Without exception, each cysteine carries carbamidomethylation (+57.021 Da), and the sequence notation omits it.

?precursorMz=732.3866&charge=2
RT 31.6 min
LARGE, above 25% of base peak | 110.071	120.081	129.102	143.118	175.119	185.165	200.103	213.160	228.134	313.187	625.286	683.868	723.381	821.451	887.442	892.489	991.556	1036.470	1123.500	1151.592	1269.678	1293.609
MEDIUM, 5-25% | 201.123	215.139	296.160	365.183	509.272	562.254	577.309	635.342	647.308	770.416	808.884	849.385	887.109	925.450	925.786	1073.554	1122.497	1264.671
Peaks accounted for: F immonium at 120.08 | y1-H2O at 129.10 | b2 at 200.10 | b3-NH3 at 296.16 | b3 at 313.19 | y4 at 509.27 | precursor-H2O++ at 723.38 | y7 at 821.45 | y8 at 892.49 | y9 at 991.56 | y10 at 1151.59 | y11 at 1264.67
Possible peptides:
1) QALCVAAQLNFTK - 99%
Formula: C64H106N18O19S | Monoisotopic mass: 1462.7602 Da | Matched intensity: 36% | Protein: Elongator complex protein 1 (ELP1, O95163) | Location: 1030-1042 | Precursor neutral mass: 1462.759 Da | Stretches of unproven order: Q1-A2, A7-L9, N10-K13

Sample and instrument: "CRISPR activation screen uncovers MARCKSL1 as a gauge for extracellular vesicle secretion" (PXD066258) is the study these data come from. Taxonomy: Homo sapiens. Proteolytic enzyme: trypsin. Fragmentation | HCD.